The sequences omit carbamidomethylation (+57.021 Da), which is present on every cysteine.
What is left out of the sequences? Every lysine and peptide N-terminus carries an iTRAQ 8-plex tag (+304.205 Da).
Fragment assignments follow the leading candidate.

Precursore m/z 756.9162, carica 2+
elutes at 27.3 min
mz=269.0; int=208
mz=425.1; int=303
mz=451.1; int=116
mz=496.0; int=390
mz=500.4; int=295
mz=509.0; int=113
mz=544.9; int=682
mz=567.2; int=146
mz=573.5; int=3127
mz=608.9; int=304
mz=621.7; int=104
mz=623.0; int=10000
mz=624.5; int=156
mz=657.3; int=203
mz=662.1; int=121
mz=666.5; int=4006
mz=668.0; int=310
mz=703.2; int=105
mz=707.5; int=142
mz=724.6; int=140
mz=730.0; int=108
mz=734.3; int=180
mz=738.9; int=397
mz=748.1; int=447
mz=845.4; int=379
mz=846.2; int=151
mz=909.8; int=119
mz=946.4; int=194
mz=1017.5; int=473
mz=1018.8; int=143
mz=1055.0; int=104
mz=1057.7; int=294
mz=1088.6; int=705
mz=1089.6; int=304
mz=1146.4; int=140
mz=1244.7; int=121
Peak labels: 269.0 y2 +SY; 425.1 y4 +GV; 496.0 y5 +A; 845.4 b5; 1017.5 b7 +TA; 1088.6 b8 +A; 846.2 b5 M+1; 1089.6 b8 M+1
Sequence: IVNDVTAAGVSY - 90%
Molecular formula: C60[13C]7H109N16[15N]O22 | Share of listed intensity explained: 12% | Cleavages seen: 4 of 11 | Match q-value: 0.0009 | Source protein: Heat shock protein homolog SSE1 (SSE1, P32589) | Protein's organism: Saccharomyces cerevisiae | Precursor neutral mass: 1511.818 Da | Cleavage: one end was not made by the enzyme | Order not fixed by the main ion series: I1-V5, T6-A7, G9-V10, S11-Y12

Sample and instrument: Organism: Saccharomyces cerevisiae. The study presents a quality control platform for isobaric-tag (TMTpro) quantification built on a Triple Knock-Out yeast digest standard, in which knockout channels reveal ratio compression from ion interference. Labelled standard digests are acquired with different acquisition methods to compare interference and instrument performance. Proteins were proteolysed with trypsin. Which fragmentation method? CID. Fragment tolerance: 0.5 m/z.